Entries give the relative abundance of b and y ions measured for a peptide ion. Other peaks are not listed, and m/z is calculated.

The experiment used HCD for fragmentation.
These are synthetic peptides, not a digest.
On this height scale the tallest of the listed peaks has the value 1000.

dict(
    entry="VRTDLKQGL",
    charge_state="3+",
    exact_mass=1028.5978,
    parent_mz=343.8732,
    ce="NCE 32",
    mzs=np.array([132.102,189.123,236.629,256.177,317.182,357.224,421.248,445.277,449.759,465.772,472.251,585.336,713.430]),
    intensities=np.array([180,50,10,100,40,40,20,120,80,10,1000,170,60]),
    ann=["y1","y2","b4^2","b2","y3","b3","b7^2","y4","b8^2","y8^2","b4","b5","b6"]
)

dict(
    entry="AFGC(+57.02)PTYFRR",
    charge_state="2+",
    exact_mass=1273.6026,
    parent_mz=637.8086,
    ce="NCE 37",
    mzs=np.array([175.119,219.113,276.134,331.220,420.230,436.165,478.288,500.245,528.756,602.290,641.352,742.399,839.452,1056.504,1100.498]),
    intensities=np.array([1000,944,423,28,676,85,42,183,408,352,56,85,465,155,70]),
    ann=["y1","b2","b3","y2","y6^2","b4","y3","y7^2","y8^2","y9^2","y4","y5","y6","y8","b9"]
)

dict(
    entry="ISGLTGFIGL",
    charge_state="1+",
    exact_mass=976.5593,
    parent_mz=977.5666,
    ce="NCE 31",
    mzs=np.array([258.145,371.229,472.277,529.298,676.366,789.451]),
    intensities=np.array([330,1000,290,380,880,460]),
    ann=["b3","b4","b5","b6","b7","b8"]
)

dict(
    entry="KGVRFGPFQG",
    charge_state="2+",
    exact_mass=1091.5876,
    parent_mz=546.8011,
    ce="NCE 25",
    mzs=np.array([204.098,285.192,351.166,371.722,441.293,445.256,448.219,505.241,509.285,588.362,645.383,652.309,808.410,889.504,907.478,964.500]),
    intensities=np.array([150,10,20,30,60,140,50,30,1000,30,60,20,40,230,30,270]),
    ann=["y2","b3","y3","b7^2","b4","b8^2","y4","y5","b9^2","b5","b6","y6","y7","b8","y8","y9"]
)

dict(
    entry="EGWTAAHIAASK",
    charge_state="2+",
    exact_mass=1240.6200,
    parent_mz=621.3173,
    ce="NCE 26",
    mzs=np.array([147.113,187.071,234.145,305.182,349.203,373.151,376.219,384.722,435.246,474.198,489.303,504.749,528.285,545.235,556.796,616.273,626.362,697.399,753.331,768.436,866.416,869.484,937.453,1008.490,1055.563,1095.522,1112.585]),
    intensities=np.array([180,50,320,240,20,200,350,50,260,140,200,10,410,60,360,50,480,680,100,750,110,1000,110,140,60,70,20]),
    ann=["y1","b2","y2","y3","y7^2","b3","y4","y8^2","y9^2","b4","y5","b10^2","y10^2","b5","y11^2","b6","y6","y7","b7","y8","b8","y9","b9","b10","y10","b11","y11"]
)

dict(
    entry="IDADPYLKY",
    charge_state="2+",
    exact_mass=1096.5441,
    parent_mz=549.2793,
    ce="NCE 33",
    mzs=np.array([182.081,229.118,300.155,310.176,342.192,415.182,423.260,512.235,586.324,675.298,683.376,788.383,798.403,869.440,984.467]),
    intensities=np.array([180,880,110,670,90,160,210,20,70,250,1000,60,110,270,400]),
    ann=["y1","b2","b3","y2","y5^2","b4","y3","b5","y4","b6","y5","b7","y6","y7","y8"]
)

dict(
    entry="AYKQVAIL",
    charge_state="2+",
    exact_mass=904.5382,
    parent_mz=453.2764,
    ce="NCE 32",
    mzs=np.array([132.102,235.108,245.186,295.668,363.203,491.261,590.330,661.367,671.445,774.451]),
    intensities=np.array([1000,90,440,30,140,300,580,960,190,140]),
    ann=["y1","b2","y2","b5^2","b3","b4","b5","b6","y6","b7"]
)

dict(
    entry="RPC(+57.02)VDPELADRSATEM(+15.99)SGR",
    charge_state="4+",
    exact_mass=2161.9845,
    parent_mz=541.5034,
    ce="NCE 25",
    mzs=np.array([175.119,207.600,254.161,314.647,319.172,363.174,414.192,427.695,437.215,466.208,484.237,505.738,512.575,563.251,595.250,598.770,628.287,655.320,698.836,719.833,725.340,734.354,768.360,784.878,825.873,849.399,854.367]),
    intensities=np.array([30,40,120,110,40,130,110,90,50,90,50,50,510,220,20,1000,800,820,30,170,70,60,410,60,30,30,500]),
    ann=["y1","b3^2","b2","b5^2","y3","b6^2","b3","b7^2","b11^3","y4","b8^2","y9^2","y14^3","y10^2","y5","y11^2","b5","b11^2","b12^2","y13^2","b6","b13^2","y14^2","b14^2","y15^2","b15^2","y8"]
)